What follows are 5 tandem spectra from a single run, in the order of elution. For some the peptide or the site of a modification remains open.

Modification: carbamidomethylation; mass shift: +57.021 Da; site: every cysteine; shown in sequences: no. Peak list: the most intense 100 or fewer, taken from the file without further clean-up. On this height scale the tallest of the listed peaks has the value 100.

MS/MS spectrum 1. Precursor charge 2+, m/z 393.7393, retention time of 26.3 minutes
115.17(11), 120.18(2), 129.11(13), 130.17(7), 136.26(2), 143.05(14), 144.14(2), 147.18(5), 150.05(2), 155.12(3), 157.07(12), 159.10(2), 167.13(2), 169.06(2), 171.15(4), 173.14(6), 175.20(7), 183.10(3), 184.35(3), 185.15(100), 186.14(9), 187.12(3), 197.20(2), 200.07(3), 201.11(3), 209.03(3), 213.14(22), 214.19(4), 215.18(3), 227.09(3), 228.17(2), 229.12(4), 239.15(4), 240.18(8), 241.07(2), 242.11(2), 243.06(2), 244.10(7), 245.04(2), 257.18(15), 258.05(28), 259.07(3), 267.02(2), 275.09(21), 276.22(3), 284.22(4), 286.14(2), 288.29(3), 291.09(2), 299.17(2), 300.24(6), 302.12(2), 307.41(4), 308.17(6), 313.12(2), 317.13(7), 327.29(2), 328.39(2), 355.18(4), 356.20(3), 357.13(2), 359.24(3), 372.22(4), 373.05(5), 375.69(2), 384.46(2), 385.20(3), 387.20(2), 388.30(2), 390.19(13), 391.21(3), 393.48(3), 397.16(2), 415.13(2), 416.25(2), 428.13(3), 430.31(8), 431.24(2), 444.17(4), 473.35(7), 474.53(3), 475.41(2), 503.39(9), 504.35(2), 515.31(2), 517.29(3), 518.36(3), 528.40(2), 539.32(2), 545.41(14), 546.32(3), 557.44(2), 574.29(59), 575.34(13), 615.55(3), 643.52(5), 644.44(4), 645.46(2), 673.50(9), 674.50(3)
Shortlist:
  LVALDQK | 95%
Calculated monoisotopic mass: 785.4647 Da
Share of listed intensity explained: 51%
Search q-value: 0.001
Neutral mass: 785.464 Da
What each peak is:
185.15 a2
574.29 y5
258.05 y2-NH3
213.14 b2
275.09 y2
257.18 y2-H2O
575.34 y5 isotope
390.19 y3
129.11 y1-H2O
503.39 y4
673.50 y6
147.18 y1
372.22 y3-H2O
284.22 b3
391.21 y3 isotope
674.50 y6 isotope
504.35 y4 isotope

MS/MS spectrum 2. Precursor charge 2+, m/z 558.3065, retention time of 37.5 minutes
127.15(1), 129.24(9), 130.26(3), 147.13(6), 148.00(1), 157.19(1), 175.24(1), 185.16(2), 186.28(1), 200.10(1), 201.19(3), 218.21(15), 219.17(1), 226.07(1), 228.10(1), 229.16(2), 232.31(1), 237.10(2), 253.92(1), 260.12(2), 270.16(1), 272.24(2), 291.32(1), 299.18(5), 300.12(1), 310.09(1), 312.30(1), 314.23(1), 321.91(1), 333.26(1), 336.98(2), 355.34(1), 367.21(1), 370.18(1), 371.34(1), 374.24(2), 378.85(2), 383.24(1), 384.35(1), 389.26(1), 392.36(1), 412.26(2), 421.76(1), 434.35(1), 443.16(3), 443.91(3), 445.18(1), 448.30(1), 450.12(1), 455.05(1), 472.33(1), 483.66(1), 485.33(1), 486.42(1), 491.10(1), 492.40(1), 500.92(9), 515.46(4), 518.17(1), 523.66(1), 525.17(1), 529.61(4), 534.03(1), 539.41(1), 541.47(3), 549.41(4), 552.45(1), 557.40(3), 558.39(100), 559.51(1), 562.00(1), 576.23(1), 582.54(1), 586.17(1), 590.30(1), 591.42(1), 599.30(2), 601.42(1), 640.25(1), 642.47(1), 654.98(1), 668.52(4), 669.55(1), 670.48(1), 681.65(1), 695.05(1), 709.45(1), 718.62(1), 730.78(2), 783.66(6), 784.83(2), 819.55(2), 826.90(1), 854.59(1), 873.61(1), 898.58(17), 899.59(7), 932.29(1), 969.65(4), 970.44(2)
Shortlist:
  DDRVLALDAK | 95%
Calculated monoisotopic mass: 1114.5982 Da
Share of listed intensity explained: 29%
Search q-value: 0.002
Neutral mass: 1114.598 Da
What each peak is:
898.58 b8
218.21 y2
129.24 y1-H2O
500.92 y9++
899.59 b8 isotope
783.66 b7
147.13 y1
549.41 p-H2O++
969.65 b9
201.19 y2-NH3
784.83 b7 isotope
599.30 b5
670.48 b6
333.26 y3
370.18 b3-NH3
486.42 b4

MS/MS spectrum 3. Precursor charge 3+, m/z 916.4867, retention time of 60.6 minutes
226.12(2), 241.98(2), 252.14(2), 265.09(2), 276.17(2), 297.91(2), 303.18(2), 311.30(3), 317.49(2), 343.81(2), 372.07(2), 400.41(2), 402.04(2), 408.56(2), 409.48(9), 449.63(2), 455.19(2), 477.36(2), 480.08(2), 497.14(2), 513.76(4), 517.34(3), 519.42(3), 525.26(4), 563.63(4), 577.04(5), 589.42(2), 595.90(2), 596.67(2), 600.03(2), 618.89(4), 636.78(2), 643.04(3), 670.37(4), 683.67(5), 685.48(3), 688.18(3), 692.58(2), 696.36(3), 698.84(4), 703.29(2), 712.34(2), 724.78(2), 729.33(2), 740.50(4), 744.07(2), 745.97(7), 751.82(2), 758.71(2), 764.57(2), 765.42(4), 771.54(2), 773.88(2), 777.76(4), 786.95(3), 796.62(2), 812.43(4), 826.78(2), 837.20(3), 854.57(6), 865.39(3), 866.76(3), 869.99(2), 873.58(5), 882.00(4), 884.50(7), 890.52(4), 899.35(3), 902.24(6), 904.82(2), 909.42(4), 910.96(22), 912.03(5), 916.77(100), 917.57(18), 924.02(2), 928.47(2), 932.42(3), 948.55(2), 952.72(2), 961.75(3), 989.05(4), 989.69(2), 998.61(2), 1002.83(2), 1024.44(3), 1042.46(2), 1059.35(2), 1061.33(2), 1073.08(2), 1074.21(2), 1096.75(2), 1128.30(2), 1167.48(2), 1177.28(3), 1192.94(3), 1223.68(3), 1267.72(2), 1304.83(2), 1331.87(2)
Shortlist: unidentified
Neutral mass: 2746.438 Da

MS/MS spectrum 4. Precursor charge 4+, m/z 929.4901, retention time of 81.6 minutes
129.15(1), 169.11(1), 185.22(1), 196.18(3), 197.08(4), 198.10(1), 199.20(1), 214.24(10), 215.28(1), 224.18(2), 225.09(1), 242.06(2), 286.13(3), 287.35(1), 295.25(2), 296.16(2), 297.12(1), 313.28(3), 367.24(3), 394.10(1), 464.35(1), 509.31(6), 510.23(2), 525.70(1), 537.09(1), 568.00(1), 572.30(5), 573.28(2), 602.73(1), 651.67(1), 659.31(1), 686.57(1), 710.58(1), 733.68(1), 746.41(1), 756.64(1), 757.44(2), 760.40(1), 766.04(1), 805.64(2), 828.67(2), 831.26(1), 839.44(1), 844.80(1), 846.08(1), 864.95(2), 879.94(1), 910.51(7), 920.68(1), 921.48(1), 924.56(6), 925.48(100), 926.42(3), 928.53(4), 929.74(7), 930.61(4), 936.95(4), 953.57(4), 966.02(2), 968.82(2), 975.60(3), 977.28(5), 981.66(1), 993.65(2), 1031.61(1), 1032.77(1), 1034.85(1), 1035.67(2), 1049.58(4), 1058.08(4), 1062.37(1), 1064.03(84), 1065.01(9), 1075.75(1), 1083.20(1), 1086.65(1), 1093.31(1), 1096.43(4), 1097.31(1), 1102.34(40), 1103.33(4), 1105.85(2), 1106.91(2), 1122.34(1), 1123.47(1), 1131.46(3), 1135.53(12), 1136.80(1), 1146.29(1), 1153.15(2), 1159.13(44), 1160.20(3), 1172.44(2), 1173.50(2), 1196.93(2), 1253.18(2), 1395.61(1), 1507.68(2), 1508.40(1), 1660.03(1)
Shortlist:
  QIAVDPYAENRDTGSLILIDRETTDTAALGLVQR | 99%
Calculated monoisotopic mass: 3713.9224 Da
Share of listed intensity explained: 33%
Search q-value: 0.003
Neutral mass: 3713.931 Da
What each peak is:
1064.03 y29+++
1102.34 y30+++
214.24 a2
509.31 b5-H2O
572.30 y5
936.95 y17++
1049.58 y19++
286.13 y2-NH3
313.28 b3
296.16 b3-NH3
573.28 y5 isotope

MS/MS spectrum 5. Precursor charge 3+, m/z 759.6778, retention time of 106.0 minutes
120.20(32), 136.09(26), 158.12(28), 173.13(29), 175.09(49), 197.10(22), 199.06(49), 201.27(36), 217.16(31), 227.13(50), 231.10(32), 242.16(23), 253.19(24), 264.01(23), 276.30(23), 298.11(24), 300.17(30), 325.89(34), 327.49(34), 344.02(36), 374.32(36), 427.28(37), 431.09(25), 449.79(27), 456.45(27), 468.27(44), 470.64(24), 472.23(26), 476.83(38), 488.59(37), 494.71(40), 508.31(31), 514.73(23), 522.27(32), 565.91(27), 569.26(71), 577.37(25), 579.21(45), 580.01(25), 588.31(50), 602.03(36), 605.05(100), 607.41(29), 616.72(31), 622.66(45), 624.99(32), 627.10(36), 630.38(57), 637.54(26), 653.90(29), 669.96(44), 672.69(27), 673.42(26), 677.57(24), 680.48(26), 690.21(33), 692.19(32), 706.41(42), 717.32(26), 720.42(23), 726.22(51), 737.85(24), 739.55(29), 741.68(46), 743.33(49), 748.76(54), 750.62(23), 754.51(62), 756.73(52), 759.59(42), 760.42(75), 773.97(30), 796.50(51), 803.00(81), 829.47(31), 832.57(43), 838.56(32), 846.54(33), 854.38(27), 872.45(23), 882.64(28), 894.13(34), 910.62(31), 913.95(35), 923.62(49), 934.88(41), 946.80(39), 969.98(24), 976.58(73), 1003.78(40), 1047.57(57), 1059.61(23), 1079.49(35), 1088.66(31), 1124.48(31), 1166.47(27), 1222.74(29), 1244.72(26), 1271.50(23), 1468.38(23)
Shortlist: not identified
Neutral mass: 2276.012 Da

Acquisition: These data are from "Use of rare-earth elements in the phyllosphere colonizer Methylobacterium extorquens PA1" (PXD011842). Organism of origin: Methylorubrum extorquens PA1. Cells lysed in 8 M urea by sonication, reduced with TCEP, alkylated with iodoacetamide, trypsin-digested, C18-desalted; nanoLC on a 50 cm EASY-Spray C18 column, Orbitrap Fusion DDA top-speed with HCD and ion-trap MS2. Sample conditions: strain: PA1; material: bacterial cells. The digesting enzyme was trypsin. MS/MS on Orbitrap Fusion, fragmentation by HCD. Fragment m/z values are accurate only to about 0.5.